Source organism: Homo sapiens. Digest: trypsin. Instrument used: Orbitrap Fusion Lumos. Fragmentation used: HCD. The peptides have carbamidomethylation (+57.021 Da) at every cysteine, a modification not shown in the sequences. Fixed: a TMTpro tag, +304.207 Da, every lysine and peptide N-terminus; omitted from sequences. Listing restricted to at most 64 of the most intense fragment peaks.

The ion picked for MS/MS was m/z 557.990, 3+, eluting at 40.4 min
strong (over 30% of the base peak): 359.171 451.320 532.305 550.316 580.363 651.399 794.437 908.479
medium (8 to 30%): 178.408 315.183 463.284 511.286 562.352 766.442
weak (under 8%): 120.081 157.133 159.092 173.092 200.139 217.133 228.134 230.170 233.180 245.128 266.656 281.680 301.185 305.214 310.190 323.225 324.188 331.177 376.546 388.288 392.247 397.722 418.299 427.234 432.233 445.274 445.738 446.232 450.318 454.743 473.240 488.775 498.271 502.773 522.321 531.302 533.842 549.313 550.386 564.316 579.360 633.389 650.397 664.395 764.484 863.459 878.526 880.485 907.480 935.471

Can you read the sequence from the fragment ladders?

At charge 3+, a precursor m/z of 557.990 gives a neutral mass of 1670.948 Da.

y series read C-terminus first; origin at water plus a proton (19.018):
y1 451.320: +432.302 = K(+304.21)
y2 580.363: +129.043 = E
y3 651.399: +71.036 = A
y4 764.484: +113.085 = L/I
y5 878.526: +114.042 = N
Mass difference, last y ion to MH+: 793.43 = a gap (residues unknown)

b ladder as read from the N-terminus, with a proton (1.007) as the base:
b1 392.247: +391.240 = S with the terminal +304.21
b2 463.284: +71.037 = A
b3 550.316: +87.032 = S
b5 794.437: +244.121 = possibly F + P, or L/I + M (order not shown)
b6 908.479: +114.042 = N

Result: SAS{244.121}NLAEK, incomplete where a mass is shown. Each L may be isoleucine.

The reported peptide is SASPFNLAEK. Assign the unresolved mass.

- PF: calculated 244.121, observed 244.121
The whole peptide comes to 1670.949 Da, against 1670.948 measured.

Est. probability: 99%
Annotated peaks: 120.081 is immonium F, 200.139 is int NL-CO, 217.133 is int PF-CO, 228.134 is int NL, 245.128 is int PF, 281.680 is y2-H2O^2, 305.214 is tag ion, 359.171 is int PFN, 392.247 is b1, 445.274 is b2-H2O, 451.320 is y1, 463.284 is b2, 522.321 is a3, 532.305 is b3-H2O, 550.316 is b3, 562.352 is y2-H2O, 580.363 is y2, 633.389 is y3-H2O, 651.399 is y3, 764.484 is y4, 766.442 is a5, 794.437 is b5, 878.526 is y5, 880.485 is a6, 908.479 is b6